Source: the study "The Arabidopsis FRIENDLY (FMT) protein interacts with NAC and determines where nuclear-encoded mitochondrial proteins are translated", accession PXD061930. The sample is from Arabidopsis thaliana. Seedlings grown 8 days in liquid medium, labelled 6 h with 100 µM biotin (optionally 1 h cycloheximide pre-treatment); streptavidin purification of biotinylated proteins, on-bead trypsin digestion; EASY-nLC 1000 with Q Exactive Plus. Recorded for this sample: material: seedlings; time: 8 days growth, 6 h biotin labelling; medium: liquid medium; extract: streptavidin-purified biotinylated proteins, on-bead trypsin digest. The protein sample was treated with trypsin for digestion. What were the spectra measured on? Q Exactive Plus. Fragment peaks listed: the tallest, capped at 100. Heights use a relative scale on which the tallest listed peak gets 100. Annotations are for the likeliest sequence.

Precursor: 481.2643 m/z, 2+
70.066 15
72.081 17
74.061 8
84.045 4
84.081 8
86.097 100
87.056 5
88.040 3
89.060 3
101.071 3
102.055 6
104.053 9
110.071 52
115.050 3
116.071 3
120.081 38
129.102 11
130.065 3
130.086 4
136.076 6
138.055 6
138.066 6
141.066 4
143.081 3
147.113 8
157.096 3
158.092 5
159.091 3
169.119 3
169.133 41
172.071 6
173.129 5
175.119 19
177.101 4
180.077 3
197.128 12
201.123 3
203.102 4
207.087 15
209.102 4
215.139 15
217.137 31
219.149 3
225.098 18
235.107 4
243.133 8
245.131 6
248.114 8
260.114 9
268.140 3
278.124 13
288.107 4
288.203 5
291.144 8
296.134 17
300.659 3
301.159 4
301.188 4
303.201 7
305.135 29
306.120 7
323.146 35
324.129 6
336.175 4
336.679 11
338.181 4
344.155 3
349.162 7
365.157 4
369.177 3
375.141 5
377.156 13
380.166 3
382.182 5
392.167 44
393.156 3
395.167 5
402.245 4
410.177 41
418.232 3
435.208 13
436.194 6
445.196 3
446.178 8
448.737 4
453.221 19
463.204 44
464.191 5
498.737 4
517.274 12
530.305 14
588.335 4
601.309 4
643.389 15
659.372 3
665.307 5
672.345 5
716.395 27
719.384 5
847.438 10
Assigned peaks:
mz,ion
147.113,y1 +K
303.201,y3 +GV
418.232,y4 +D
588.335,y6 +GL
659.372,y7 +A
716.395,y8 +G
847.438,y9 +M
245.131,b2 +LM
129.102,y1-H2O
130.086,y1-NH3
217.137,a2
72.081,immonium V
84.081,immonium K-NH3
86.097,immonium L/I
88.040,immonium D
104.053,immonium M
Rank 1: LMGAGLDGVK at M+1
Match confidence: 0.85
Other candidates: GGGFINQIR 0.10
The evidence is split between these peptides.
Mods: none | Elemental formula: C41H73N11O13S | Calculated monoisotopic mass: 959.5110 Da | Precursor neutral mass: 960.514 Da (M+1 peak) | Stretches of unproven order: G5-L6, G8-V9